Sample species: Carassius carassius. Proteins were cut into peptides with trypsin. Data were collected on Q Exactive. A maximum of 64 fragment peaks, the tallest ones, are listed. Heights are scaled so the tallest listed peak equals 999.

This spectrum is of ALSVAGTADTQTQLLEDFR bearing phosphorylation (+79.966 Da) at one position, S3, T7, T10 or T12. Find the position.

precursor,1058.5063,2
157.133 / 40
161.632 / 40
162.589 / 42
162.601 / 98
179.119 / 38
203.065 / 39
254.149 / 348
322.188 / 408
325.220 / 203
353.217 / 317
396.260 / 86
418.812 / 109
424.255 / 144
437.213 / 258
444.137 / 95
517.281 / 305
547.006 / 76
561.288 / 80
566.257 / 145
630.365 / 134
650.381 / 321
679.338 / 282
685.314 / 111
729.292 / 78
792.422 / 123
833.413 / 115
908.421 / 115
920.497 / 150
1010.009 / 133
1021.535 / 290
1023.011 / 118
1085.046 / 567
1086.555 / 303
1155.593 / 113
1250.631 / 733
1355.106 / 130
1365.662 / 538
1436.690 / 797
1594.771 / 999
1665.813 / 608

With the modification on S3 there is a fit to y15++ at 833.413, y14+ at 1594.771 and y15+ at 1665.813; with it on T7 there is not. Supporting ion data: y10+ at 1250.631, y12+ at 1436.690 and y14+ at 1594.771. Fit: S3, not T10. The signal assigned to y10+ at 1250.631, y12+ at 1436.690 and y14+ at 1594.771 is compatible with S3 and not with T12. Assigned site S3: ALS(ph)VAGTADTQTQLLEDFR.

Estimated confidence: 99%
Labelled peaks:
a2+ 157.13
b3-H3PO4+ 254.15
y2+ 322.19
b4-H3PO4+ 353.22
b5-H3PO4+ 424.26
y3+ 437.21
y4+ 566.26
y5+ 679.34
y6+ 792.42
y15++ 833.41
y7+ 920.50
y8+ 1021.54
y10+ 1250.63
y11+ 1365.66
y12+ 1436.69
y14+ 1594.77
y15+ 1665.81